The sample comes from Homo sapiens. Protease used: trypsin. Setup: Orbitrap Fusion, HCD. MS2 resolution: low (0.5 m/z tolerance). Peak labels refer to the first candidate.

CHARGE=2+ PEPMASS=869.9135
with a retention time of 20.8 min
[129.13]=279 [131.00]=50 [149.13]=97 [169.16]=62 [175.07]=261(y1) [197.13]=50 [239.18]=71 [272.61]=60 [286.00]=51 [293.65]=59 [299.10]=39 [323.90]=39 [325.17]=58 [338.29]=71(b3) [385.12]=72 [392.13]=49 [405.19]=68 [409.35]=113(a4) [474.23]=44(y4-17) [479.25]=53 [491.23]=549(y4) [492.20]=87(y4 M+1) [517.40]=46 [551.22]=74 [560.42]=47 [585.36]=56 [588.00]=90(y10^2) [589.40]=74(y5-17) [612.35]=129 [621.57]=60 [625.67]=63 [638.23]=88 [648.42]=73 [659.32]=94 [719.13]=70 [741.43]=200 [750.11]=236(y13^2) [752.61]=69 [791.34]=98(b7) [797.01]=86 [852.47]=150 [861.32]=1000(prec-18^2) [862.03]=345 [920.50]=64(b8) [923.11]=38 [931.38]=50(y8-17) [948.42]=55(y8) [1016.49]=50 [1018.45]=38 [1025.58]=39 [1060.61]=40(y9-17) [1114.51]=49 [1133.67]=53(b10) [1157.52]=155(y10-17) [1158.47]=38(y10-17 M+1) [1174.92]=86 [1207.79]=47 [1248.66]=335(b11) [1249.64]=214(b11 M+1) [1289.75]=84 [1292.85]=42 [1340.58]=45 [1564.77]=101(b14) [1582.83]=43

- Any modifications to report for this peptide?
  Yes. Modification entry: cyclisation to pyroglutamate on the N-terminus.

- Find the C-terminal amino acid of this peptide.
  R (arginine).

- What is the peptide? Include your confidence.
  (-17.03)-QEPVKPEEGRDMANR (very high, 99%)

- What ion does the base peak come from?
  mz=861.32; ion=prec-18^2; description=the whole peptide after loss of water

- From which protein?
  Transforming protein RhoA (RHOA, P61586), residues 136 to 150.

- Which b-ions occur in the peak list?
  b3, b7, b8, b10, b11 and b14.